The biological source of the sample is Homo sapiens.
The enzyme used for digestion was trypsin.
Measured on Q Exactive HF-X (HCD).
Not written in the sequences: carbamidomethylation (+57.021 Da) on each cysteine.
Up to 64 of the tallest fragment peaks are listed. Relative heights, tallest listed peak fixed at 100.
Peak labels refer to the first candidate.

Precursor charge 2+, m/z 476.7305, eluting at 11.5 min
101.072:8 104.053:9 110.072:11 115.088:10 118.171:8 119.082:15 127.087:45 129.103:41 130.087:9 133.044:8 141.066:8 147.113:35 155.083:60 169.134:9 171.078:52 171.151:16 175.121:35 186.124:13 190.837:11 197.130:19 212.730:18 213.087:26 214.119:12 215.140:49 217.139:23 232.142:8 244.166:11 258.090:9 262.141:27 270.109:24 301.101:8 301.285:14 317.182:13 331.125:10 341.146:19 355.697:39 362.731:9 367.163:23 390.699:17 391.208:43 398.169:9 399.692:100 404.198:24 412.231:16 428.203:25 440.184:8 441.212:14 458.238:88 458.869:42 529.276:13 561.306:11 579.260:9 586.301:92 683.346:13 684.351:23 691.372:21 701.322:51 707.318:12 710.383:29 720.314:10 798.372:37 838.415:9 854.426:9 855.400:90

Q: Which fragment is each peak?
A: {"a2": 127.087, "b2": 155.083, "y1": 175.121, "internal-PD": 213.087, "internal-GPD": 270.109, "internal-PDGA": 341.146, "b4": 367.163, "y8²⁺": 399.692, "y9²⁺": 428.203, "y4-NH3": 441.212, "y4": 458.238, "y5": 529.276, "y6": 586.301, "y7": 701.322, "y8": 798.372, "y9": 855.400}

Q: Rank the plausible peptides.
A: PGPDGAPGER, 0.99

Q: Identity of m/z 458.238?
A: The peak at m/z 458.238 is the ion y4, which here means the last 4 residues (PGER), charge 1+.

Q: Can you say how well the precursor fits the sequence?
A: The theoretical m/z is 476.7278, which gives an error of +5.7 ppm.

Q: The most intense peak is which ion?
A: The peak at m/z 399.692 is y8²⁺: the last 8 residues (PDGAPGER), charge 2+.